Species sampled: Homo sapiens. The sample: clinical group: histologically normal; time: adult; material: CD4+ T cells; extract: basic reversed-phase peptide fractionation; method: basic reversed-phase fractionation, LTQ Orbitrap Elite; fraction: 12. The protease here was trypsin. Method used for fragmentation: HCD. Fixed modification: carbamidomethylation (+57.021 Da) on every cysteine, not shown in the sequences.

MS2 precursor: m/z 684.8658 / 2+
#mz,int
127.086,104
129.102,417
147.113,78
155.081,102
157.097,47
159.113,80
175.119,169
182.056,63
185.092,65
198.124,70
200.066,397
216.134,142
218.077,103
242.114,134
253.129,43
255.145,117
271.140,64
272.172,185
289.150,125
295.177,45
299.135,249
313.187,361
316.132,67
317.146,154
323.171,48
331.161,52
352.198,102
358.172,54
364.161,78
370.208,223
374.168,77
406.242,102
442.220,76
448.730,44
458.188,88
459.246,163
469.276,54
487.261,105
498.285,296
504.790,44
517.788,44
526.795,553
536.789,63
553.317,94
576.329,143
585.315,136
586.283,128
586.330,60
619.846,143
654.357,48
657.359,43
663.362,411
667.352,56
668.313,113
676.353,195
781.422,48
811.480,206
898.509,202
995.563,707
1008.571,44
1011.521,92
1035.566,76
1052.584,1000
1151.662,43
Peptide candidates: {"[Carbamyl]-SSVGPSKPVSQPR": 0.99}
Modified residues: carbamylation on the N-terminus | Molecular formula: C57H97N19O20 | Error: +1.0 ppm | Cleavages seen: 10 of 12 | Protein match: Spindlin-1 (SPIN1, Q9Y657) | Location: 38-50 | Protein's organism: Homo sapiens | Measured neutral mass: 1367.717 Da
Explained peaks: 127.086 = int GP-CO | 129.102 = int VG-CO | 155.081 = int GP | 157.097 = int VG | 175.119 = y1+ | 185.092 = int PS | 198.124 = int SK-H2O | 200.066 = b2-H2O+ | 216.134 = int SK | 218.077 = b2+ | 242.114 = int GPS | 255.145 = y2-NH3+ | 272.172 = y2+ | 289.150 = a3+ | 295.177 = int PSK-H2O | 299.135 = b3-H2O+ | 313.187 = int PSK | 317.146 = b3+ | 370.208 = int GPSK | 374.168 = b4+ | 406.242 = y7++ | 487.261 = y4+ | 498.285 = y9++ | 517.788 = y10-H2O++ | 526.795 = y10++ | 576.329 = y11++ | 586.330 = y5+ | 619.846 = y12++ | 676.353 = precursor-NH3++ | 811.480 = y7+ | 898.509 = y8+ | 995.563 = y9+ | 1035.566 = y10-NH3+ | 1052.584 = y10+ | 1151.662 = y11+